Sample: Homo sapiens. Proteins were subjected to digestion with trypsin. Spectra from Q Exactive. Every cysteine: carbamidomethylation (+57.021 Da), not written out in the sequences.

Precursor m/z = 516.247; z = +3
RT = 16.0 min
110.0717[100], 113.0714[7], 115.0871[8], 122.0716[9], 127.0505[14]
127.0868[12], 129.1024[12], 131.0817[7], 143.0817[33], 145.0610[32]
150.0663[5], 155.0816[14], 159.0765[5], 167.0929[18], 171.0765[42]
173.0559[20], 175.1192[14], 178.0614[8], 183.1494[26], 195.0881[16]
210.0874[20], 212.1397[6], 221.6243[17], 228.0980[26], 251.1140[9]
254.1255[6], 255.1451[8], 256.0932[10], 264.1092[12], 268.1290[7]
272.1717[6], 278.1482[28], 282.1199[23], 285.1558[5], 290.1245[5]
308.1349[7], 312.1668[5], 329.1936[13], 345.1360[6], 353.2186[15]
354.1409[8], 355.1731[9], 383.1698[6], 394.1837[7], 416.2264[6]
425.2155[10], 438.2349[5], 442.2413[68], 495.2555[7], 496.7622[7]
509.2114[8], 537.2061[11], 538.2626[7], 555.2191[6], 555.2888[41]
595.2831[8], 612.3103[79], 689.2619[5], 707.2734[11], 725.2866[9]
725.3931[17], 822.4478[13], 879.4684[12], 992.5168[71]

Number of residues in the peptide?
16 residues in total.

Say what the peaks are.
175.1192 y1
272.1717 y2
329.1936 y3
442.2413 y4
221.6243 y4++
555.2888 y5
278.1482 y5++
612.3103 y6
725.3931 y7
822.4478 y8
879.4684 y9
992.5168 y10
496.7622 y10++
173.0559 b2
555.2191 b6
725.2866 b8
255.1451 y2-NH3
312.1668 y3-NH3
425.2155 y4-NH3
538.2626 y5-NH3
595.2831 y6-NH3
256.0932 b3-H2O
537.2061 b6-H2O
707.2734 b8-H2O
354.1409 b8-H2O++
145.0610 a2
127.0868 GP-CO internal
131.0817 GT-CO internal
143.0817 P[Oxidation]G-CO internal
155.0816 GP internal
159.0765 GT internal
167.0929 GH-CO internal
171.0765 P[Oxidation]G internal
195.0881 GH internal
251.1140 HP[Oxidation] internal
264.1092 SGH-H2O internal
268.1290 P[Oxidation]GP internal
282.1199 SGH internal
308.1349 GHP[Oxidation] internal
383.1698 TSGH internal
438.2349 P[Oxidation]GPIG internal
110.0717 immonium H

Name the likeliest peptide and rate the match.
DGTSGHP[Oxidation]GPIGP[Oxidation]P[Oxidation]GPR
Chance of being right: 90%

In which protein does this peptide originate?
Collagen alpha-1(III) chain (COL3A1, P02461), residues 1151 to 1166.

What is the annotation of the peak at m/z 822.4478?
That peak, m/z 822.4478, is y8: the last 8 residues (PIGPPGPR), charge 1+.